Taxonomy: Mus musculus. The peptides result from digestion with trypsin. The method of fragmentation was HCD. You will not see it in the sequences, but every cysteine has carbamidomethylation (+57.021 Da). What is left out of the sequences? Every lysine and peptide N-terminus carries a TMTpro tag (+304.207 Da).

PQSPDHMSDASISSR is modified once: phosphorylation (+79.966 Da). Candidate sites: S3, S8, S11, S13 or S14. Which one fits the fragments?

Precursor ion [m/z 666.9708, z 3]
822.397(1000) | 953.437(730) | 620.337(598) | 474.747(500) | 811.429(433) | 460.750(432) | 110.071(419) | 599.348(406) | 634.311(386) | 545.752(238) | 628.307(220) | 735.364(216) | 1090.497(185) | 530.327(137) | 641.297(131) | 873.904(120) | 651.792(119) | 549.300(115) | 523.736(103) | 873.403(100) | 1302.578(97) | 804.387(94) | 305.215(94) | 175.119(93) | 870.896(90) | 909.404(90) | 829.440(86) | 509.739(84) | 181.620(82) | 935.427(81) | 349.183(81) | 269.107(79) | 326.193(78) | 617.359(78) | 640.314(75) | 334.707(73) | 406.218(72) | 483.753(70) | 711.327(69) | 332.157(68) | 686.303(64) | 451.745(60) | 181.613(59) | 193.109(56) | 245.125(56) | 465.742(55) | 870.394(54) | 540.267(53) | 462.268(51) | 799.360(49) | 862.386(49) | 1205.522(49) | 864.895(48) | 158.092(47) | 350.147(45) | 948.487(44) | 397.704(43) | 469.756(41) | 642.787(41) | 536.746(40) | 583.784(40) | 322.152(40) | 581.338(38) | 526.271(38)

Result: site S3, PQS[Phospho]PDHMSDASISSR. The observation of y(10)++ at 545.752, y(8) at 822.397 and y(9) at 953.437 is consistent with S3 and inconsistent with S8. The site that agrees with y(6) at 620.337, y(8) at 822.397 and y(9) at 953.437 is S3 and not S11. The signal assigned to y(6) at 620.337, y(8) at 822.397 and y(9) at 953.437 is compatible with S3 and not with S13.

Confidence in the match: confident
Ion assignments: {"110.07": "H immonium", "158.09": "y(1)-NH3", "175.12": "y(1)", "245.13": "y(2)-NH3", "269.11": "internal HM", "305.22": "cleaved tag", "332.16": "y(3)-NH3", "349.18": "y(3)", "350.15": "internal PDH", "462.27": "y(4)", "474.75": "b(6)-H3PO4++", "523.74": "b(6)++", "530.33": "b(2)", "536.75": "y(10)-H2O++", "540.27": "b(7)-H3PO4++", "545.75": "y(10)++", "549.30": "y(5)", "583.78": "b(8)-H3PO4++", "599.35": "b(3)-H3PO4", "620.34": "y(6)", "634.31": "precursor-H3PO4+++", "641.30": "b(9)-H3PO4++", "642.79": "y(12)-H2O++", "651.79": "y(12)++", "686.30": "y(13)-H3PO4++", "735.36": "y(7)", "804.39": "y(8)-H2O", "811.43": "b(5)-H3PO4", "822.40": "y(8)", "909.40": "b(5)", "935.43": "y(9)-H2O", "948.49": "b(6)-H3PO4", "953.44": "y(9)", "1090.50": "y(10)", "1205.52": "y(11)", "1302.58": "y(12)"}